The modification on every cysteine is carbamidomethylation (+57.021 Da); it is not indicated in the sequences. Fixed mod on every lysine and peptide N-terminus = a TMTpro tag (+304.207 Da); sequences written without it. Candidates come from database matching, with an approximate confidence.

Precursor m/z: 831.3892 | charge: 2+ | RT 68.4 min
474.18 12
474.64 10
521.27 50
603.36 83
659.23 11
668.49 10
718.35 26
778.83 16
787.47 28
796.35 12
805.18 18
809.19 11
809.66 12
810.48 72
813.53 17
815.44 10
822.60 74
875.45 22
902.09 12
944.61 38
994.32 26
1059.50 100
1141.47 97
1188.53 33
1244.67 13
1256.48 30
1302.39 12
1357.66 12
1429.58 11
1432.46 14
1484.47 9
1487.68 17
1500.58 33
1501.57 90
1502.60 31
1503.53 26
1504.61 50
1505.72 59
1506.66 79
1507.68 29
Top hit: TDFFEDENGQR
Match probability: 99%
Formula: C65[13C]7H105N17[15N]2O26
Share of listed intensity explained: 48%
Backbone bonds with an ion: 8 of 10
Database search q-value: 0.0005
Precursor neutral mass: 1660.764 Da
Order taken from the database: N8-Q10
Annotated peaks: y4 at 474.18 | y5 at 603.36 | y6 at 718.35 | y8 at 994.32 | y9 at 1141.47 | y10 at 1256.48 | b2 at 521.27 | b3 at 668.49 | b4 at 815.44 | b5 at 944.61 | b6 at 1059.50 | b7 at 1188.53 | b10 at 1487.68 | a4 at 787.47 | precursor-H2O++ at 822.60

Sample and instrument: The sample comes from Mus musculus. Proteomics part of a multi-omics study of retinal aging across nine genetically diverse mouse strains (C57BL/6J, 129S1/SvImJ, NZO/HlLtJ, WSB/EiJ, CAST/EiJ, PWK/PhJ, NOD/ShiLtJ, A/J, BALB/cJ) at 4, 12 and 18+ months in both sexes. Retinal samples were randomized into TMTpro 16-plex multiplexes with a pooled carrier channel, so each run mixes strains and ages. Sample details: material: retina; mixed conditions: nine mouse strains at 4, 12 and 18 months, both sexes, plus pooled carrier channel. Proteolysis was carried out with trypsin. Fragmentation by CID; spectra measured on Orbitrap Eclipse. Expect fragment mass errors of up to 0.5 m/z.